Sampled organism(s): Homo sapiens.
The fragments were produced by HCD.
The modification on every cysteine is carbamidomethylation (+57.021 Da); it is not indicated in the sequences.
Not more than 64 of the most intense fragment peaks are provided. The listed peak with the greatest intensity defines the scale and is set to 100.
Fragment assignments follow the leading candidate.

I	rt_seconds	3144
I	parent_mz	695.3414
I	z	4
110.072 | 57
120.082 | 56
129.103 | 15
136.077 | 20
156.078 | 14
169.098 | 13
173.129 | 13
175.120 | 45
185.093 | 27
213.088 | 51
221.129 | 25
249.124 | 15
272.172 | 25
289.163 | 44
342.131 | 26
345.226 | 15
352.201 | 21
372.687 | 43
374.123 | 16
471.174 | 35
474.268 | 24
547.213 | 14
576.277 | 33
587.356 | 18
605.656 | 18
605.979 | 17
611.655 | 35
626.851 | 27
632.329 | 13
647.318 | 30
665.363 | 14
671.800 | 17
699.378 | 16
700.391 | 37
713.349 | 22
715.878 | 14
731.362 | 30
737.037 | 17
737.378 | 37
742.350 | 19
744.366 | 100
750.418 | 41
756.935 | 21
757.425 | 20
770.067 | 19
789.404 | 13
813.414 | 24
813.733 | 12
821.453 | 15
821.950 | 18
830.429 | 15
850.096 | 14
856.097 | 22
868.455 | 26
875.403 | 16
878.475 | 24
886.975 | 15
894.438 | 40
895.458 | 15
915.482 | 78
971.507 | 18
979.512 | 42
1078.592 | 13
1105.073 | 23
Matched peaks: {"175.12": "y1 +R", "626.85": "y10^2", "700.39": "y11^2 +F", "756.94": "y12^2 +L", "821.45": "y13^2 +E", "886.98": "y14^2 +M", "915.48": "y15^2 +G", "979.51": "y16^2 +Q", "1105.07": "y19^2 +GGH", "737.04": "y19^3", "770.07": "y20^3 +V", "856.10": "y22^3 +EE", "894.44": "y23^3 +D", "213.09": "b2 +PD", "342.13": "b3 +E", "471.17": "b4 +E", "185.09": "a2", "374.12": "internal-DEE", "110.07": "Imm-H", "120.08": "Imm-F", "737.38": "y19^3 isotope", "821.95": "y13^2 isotope"}
Leading candidate: PDEEVGGHQGMELFVQRPEFHALR
Est. probability: 0.99
Calculated mass: 2777.3344 Da
Share of listed intensity explained: 43%
Protein: Aminoacylase-1 (ACY1, Q03154)
Protein positions: 145-168
Precursor neutral mass: 2777.336 Da
Order not fixed by the main ion series: G6-H8, V15-L23